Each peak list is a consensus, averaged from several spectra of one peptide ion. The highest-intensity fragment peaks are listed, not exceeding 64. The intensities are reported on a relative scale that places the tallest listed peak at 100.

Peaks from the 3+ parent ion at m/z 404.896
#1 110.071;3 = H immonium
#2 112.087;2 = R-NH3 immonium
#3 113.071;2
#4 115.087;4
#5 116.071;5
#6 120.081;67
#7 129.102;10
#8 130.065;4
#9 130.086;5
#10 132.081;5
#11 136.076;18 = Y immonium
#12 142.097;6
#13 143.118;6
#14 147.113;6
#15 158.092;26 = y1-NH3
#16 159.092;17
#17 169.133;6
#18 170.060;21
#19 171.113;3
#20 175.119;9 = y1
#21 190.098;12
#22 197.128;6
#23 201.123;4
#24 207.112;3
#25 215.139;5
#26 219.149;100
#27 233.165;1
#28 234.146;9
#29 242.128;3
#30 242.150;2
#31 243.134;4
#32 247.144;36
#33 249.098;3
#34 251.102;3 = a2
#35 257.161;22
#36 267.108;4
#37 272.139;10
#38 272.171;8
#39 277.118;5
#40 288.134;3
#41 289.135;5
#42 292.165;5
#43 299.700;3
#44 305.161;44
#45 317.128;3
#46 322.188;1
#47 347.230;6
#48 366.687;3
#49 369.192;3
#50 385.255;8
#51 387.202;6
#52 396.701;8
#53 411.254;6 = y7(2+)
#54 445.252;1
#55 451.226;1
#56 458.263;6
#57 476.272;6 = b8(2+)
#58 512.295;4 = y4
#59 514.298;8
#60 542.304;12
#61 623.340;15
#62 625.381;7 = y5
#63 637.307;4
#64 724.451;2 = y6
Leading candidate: YDLPVILHSR
Estimated confidence: 90%
Modifications: none
Elemental formula: C56H89N15O15
Calculated mass: 1211.6663 Da
Bonds covered: 6 of 9
Organism: Escherichia coli

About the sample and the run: The sample comes from Escherichia coli. The spectra were recorded with HCD fragmentation.